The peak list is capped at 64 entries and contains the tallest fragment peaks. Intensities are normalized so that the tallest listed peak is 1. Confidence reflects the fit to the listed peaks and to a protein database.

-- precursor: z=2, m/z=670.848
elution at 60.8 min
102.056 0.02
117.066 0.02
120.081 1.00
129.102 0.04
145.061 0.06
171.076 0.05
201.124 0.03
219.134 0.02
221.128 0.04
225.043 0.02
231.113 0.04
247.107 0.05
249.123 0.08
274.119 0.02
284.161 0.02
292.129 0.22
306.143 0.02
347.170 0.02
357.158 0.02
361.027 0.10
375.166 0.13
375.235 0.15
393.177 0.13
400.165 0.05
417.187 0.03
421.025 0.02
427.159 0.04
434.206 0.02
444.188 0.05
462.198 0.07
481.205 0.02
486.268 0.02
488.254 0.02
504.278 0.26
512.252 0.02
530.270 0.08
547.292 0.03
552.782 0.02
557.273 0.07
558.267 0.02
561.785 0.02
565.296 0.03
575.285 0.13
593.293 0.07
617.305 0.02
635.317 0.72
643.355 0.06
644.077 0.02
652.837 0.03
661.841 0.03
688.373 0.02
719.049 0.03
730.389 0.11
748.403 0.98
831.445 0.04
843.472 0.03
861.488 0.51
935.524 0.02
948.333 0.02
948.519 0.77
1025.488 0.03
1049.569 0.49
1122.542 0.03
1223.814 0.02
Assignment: SGFTSLLMERLS [very strong, 99%]
Elemental formula: C58H97N15O19S | Intensity explained: 86% | Cleavages seen: 9 of 11 | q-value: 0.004 | Residues the ladder does not order: S1-G2, L11-S12
Peak identities: 219.134 y2 | 375.235 y3 | 504.278 y4 | 635.317 y5 | 748.403 y6 | 861.488 y7 | 948.519 y8 | 1049.569 y9 | 145.061 b2 | 292.129 b3 | 393.177 b4 | 593.293 b6 | 561.785 b10^2+ | 201.124 y2-H2O | 486.268 y4-H2O | 617.305 y5-H2O | 730.389 y6-H2O | 843.472 y7-H2O | 274.119 b3-H2O | 375.166 b4-H2O | 462.198 b5-H2O | 575.285 b6-H2O | 688.373 b7-H2O | 552.782 b10-H2O^2+ | 117.066 a2 | 565.296 a6 | 661.841 parent-H2O^2+ | 221.128 internal FT-CO | 231.113 internal FT-H2O | 249.123 internal FT | 306.143 internal GFT | 102.056 imm E | 120.081 imm F

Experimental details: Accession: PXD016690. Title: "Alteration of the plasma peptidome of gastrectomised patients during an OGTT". The sample is from Homo sapiens. Conditions of this sample: material: blood plasma; extract: acetonitrile precipitation and HLB solid-phase extraction (peptides). No protease was used to prepare these peptides. Which instrument? Q Exactive.